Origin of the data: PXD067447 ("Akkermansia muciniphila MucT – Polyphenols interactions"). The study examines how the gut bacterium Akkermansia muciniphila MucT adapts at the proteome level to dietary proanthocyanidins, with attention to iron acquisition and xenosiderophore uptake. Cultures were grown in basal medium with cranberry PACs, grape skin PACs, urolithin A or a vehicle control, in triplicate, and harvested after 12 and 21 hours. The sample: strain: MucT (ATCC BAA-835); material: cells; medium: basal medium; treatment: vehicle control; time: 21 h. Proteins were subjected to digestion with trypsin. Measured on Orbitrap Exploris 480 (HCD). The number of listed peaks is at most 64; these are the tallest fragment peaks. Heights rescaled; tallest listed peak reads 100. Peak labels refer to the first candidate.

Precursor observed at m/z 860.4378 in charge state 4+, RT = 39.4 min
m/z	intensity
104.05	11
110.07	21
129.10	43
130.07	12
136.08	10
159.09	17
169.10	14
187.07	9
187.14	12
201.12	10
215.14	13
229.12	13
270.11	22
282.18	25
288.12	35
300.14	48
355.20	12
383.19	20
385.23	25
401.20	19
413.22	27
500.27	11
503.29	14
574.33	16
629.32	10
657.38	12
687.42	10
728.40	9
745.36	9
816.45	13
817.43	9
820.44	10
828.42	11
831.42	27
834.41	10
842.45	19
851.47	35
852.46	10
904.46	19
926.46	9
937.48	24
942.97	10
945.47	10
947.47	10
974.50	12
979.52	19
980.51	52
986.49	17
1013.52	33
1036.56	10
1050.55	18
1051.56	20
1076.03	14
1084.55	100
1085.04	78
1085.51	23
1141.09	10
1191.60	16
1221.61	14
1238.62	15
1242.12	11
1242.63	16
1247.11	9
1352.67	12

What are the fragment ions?
y27³⁺: 980.51
b3: 288.12
y28³⁺: 1013.52
y26³⁺: 937.48
b3-H2O: 270.11
immonium H: 110.07
b4-H2O: 383.19
y10 isotope: 1051.56
y9: 979.52
y25³⁺: 904.46
b4: 401.20
y10: 1050.55
y22²⁺: 1191.60
y6: 574.33
y12: 1238.62
y12-NH3: 1221.61
y5: 503.29
y8: 816.45
y13: 1352.67
b5: 500.27
immonium M: 104.05
y23²⁺: 1242.12
y23³⁺: 828.42
b6: 629.32
y7: 687.42
immonium Y: 136.08
b2: 187.07
y14²⁺: 745.36
b7: 728.40

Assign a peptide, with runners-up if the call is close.
  ADTLVEVEVTPNRPDLLSHNGMAYELAAISGR: very high